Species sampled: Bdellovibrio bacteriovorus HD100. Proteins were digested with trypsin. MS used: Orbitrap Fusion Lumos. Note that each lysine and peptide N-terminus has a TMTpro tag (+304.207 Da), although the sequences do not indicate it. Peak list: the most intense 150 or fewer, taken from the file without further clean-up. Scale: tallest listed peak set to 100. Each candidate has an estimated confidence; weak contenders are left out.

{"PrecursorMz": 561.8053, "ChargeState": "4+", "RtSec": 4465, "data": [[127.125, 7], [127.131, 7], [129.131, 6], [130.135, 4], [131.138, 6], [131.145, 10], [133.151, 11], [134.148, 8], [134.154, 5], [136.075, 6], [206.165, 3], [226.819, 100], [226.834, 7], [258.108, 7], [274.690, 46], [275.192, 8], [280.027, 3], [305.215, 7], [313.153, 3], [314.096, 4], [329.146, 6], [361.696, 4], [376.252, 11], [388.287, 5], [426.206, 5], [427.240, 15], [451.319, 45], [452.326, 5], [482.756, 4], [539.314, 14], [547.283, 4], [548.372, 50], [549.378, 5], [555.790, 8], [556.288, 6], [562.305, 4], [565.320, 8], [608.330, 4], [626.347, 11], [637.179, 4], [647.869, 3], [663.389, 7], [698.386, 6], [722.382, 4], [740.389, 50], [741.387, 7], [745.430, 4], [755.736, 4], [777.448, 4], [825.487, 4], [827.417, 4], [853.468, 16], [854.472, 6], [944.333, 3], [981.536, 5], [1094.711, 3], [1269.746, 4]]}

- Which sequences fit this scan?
  1. AYSNLQEALADTDPK | 99%

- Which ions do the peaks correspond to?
  548.372 y2, 740.389 b4, 274.690 y2++, 451.319 y1, 853.468 b5, 539.314 b2, 376.252 b1, 626.347 b3, 133.151 tag reporter, 131.145 tag reporter, 134.148 tag reporter, 275.192 y2++ M+1, 258.108 QE internal, 127.131 tag reporter, 127.125 tag reporter, 741.387 b4 M+1, 305.215 cleaved tag, 131.138 tag reporter, 129.131 tag reporter, 329.146 QEA internal, 136.075 immonium Y, 854.472 b5 M+1, 134.154 tag reporter, 452.326 y1 M+1, 549.378 y2 M+1, 981.536 b6, 608.330 b3-H2O, 722.382 b4-H2O, 130.135 tag reporter

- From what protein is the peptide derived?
  Galactokinase (lmbP, Q6MP39), residues 66 to 80.

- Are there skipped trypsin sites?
  The peptide contains none.